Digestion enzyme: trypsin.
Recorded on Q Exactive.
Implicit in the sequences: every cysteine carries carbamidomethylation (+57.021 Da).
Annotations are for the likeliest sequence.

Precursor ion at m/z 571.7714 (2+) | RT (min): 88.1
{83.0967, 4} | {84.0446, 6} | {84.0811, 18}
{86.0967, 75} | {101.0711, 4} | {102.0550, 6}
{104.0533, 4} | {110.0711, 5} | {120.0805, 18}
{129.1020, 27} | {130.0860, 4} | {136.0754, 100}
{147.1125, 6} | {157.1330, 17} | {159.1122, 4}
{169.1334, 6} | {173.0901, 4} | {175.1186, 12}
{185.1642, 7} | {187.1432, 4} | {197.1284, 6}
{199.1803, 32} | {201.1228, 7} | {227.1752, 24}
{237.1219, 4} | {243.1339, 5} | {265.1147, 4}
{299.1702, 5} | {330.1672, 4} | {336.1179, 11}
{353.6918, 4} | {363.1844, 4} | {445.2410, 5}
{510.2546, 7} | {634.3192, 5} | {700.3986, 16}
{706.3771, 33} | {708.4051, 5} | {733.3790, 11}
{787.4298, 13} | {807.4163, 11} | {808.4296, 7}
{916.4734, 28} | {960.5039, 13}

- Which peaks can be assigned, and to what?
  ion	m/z
imm K-NH3	84.0811
imm F	120.0805
y1-H2O+	129.1020
y1-NH3+	130.0860
imm Y	136.0754
y1+	147.1125
b3+	336.1179
y6++	353.6918
y3+	363.1844
int(TPVF)	445.2410
y4+	510.2546
y6+	706.3771
y7+	807.4163

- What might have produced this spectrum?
  DGYTPVFTDK, probability 99%

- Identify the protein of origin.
  Aspartate-ammonia ligase (ASA, B8CCA0, Thalassiosira pseudonana), residues 4 to 13.

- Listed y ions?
  y1, y3, y4, y6 and y7.

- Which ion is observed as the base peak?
  Peak m/z 136.0754 -> imm Y: the immonium ion of tyrosine.